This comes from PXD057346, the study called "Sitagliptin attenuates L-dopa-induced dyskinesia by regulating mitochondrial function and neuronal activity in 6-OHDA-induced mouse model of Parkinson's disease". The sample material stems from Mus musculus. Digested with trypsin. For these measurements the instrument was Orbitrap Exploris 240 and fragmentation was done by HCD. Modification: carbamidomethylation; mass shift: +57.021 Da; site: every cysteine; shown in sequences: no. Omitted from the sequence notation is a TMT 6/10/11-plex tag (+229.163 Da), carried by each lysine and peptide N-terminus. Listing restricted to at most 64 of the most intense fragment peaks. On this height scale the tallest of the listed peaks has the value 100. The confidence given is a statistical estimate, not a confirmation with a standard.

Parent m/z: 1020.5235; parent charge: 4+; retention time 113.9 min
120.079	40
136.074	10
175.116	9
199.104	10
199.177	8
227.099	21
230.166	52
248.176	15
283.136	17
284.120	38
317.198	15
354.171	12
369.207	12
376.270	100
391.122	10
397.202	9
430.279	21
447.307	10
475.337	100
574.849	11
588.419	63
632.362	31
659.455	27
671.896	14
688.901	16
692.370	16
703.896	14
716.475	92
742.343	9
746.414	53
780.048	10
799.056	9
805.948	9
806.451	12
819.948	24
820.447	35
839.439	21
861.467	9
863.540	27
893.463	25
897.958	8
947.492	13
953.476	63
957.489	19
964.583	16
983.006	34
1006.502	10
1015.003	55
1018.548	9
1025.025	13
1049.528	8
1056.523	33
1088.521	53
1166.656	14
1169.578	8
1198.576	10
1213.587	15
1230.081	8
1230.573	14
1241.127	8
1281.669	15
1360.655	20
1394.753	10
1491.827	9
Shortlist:
  SLPTYKDLDFM[+15.9949]QDM[+15.9949]PEGLLLDSDTFGALVK | confident
Elemental formula: C175[13C]12H295N36[15N]3O57S2 | Calculated mass: 4078.1139 Da | Mass error: -12.0 ppm | Matched intensity: 69% | Backbone bonds with an ion: 21 of 29 | Observed mass: 4078.065 Da
Marked peaks:
120.079	40 (imm(F))
136.074	10 (imm(Y))
175.116	9 (?)
199.104	10 (int(PT))
199.177	8 (?)
227.099	21 (int(PE))
230.166	52 (intact tag)
248.176	15 (?)
283.136	17 (?)
284.120	38 (int(PEG))
317.198	15 (b1)
354.171	12 (?)
369.207	12 (?)
376.270	100 (y1)
391.122	10 (int(M[+15.9949]QD))
397.202	9 (int(PEGL))
430.279	21 (b2)
447.307	10 (?)
475.337	100 (y2)
574.849	11 (b6^2+)
588.419	63 (y3)
632.362	31 (b7^2+)
659.455	27 (y4)
671.896	14 (?)
688.901	16 (b8^2+)
692.370	16 (?)
703.896	14 (?)
716.475	92 (y5)
742.343	9 (?)
746.414	53 (b9^2+)
780.048	10 (?)
799.056	9 (?)
805.948	9 (?)
806.451	12 (?)
819.948	24 (b10^2+)
820.447	35 (b10^2+ 13C)
839.439	21 (?)
861.467	9 (?)
863.540	27 (y6)
893.463	25 (b11^2+)
897.958	8 (?)
947.492	13 (?)
953.476	63 (?)
957.489	19 (b12^2+)
964.583	16 (y7)
983.006	34 (?)
1006.502	10 (?)
1015.003	55 (b13^2+)
1018.548	9 (?)
1025.025	13 (?)
1049.528	8 (?)
1056.523	33 (?)
1088.521	53 (b14^2+)
1166.656	14 (?)
1169.578	8 (?)
1198.576	10 (?)
1213.587	15 (?)
1230.081	8 (b17^2+)
1230.573	14 (b17^2+ 13C)
1241.127	8 (?)
1281.669	15 (y10)
1360.655	20 (?)
1394.753	10 (y11)
1491.827	9 (b9)